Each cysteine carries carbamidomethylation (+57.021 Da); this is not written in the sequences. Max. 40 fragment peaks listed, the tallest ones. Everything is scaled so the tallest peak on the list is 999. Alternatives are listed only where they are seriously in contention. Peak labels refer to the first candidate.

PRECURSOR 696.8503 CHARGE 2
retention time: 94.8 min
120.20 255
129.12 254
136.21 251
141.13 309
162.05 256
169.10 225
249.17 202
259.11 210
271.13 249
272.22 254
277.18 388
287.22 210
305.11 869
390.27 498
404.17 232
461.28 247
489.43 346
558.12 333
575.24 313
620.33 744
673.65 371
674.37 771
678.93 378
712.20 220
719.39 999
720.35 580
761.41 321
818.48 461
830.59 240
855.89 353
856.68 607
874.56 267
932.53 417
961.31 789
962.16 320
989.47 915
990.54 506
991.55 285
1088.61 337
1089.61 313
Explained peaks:
390.27	y4
489.43	y5 +V
620.33	y6 +M
719.39	y7 +V
818.48	y8 +V
932.53	y9 +N
989.47	y10 +G
1088.61	y11 +V
305.11	b2 +[+42.0106]-FD
404.17	b3 +V
461.28	b4 +G
575.24	b5 +N
674.37	b6 +V
271.13	y3-H2O
272.22	y3-NH3
287.22	b2-H2O
162.05	a1
277.18	a2
120.20	imm. F
720.35	y7 iso1
990.54	y10 iso1
Peptide: [+42.0106]-FDVGNVVMVTGGR
Match confidence: 0.85
PTMs: acetylation on the N-terminus
Theoretical neutral mass: 1391.6867 Da
Explained intensity: 61%
Bonds covered: 8 of 12
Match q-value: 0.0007
Observed mass: 1391.686 Da
Residues the ladder does not order: F1-D2, T10-R13

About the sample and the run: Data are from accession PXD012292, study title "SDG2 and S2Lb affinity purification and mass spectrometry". Species of origin: Arabidopsis thaliana. The sample: material: seedlings; time: 10 days old. The protein sample was treated with trypsin for digestion. These spectra were measured on Orbitrap Fusion. MS2 resolution: low (0.5 m/z tolerance).